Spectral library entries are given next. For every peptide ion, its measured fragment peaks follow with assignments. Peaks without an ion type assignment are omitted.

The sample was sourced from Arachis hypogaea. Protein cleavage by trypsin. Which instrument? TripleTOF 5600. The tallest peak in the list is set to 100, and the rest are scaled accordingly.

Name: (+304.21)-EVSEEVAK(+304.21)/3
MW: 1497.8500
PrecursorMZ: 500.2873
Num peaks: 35
102.054 12 imm E
171.111 1 VA internal
189.086 5 SE-CO internal
199.070 7 SE-H2O internal
201.121 4 EV-CO internal
211.105 2 EV-H2O internal
217.080 10 SE internal
229.117 2 EV internal
231.096 2 EE-CO internal
241.081 7 EE-H2O internal
259.092 6 EE internal
300.155 1 EVA internal
305.210 10 whole tag
328.112 3 SEE-H2O internal
346.126 4 SEE internal
406.258 9 a1
434.252 100 b1
451.316 52 y1
505.327 11 a2
515.308 2 b2-H2O
522.352 68 y2
533.320 42 b2
592.349 3 a3
602.343 28 b3-H2O
620.355 21 b3
621.419 14 y3
721.397 10 a4
731.387 10 b4-H2O
732.452 1 y4-H2O
749.396 43 b4
750.476 2 y4
850.440 8 a5
860.421 3 b5-H2O
878.440 61 b5
977.519 2 b6
Posterior probability: 99%

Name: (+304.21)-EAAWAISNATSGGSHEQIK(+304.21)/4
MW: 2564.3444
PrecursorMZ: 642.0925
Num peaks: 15
110.071 51 imm H
159.092 61 imm W
434.250 28 b1
451.321 93 y1
505.292 14 b2
548.330 14 a3
564.408 10 y2
576.327 100 b3
580.315 15 y8++
762.400 35 b4
833.456 12 b5
858.457 11 y14-NH3++
946.521 11 b6
1246.662 19 y9
1619.798 13 y13
Posterior probability: 99%

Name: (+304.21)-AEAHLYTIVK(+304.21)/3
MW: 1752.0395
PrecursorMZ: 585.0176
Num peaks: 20
110.070 100 imm H
136.075 47 imm Y
305.208 22 whole tag
360.191 13 LYT-H2O internal
376.247 18 b1
378.199 5 LYT internal
451.310 47 y1
495.271 8 b6++
505.287 35 b2
548.322 12 a3
550.384 28 y2
576.336 60 b3
663.471 7 y3
713.387 44 b4
764.512 11 y4
826.463 18 b5
909.559 4 y5-H2O
927.583 11 y5
1072.552 14 b7-H2O
1090.571 8 b7
Posterior probability: 99%

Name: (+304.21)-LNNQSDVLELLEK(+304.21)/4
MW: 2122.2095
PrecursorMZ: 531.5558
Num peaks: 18
101.070 4 imm Q
302.131 5 SDV internal
390.299 6 a1
418.289 39 b1
451.314 100 y1
562.347 43 y2-H2O
580.356 49 y2
646.375 7 b3
693.445 20 y3
774.437 6 b4
789.490 36 y4-NH3
806.519 5 y4
959.461 10 b6-NH3
976.515 18 b6
1058.549 9 b7-NH3
1075.578 13 b7
1300.678 4 b9-NH3
1317.697 7 b9
Posterior probability: 99%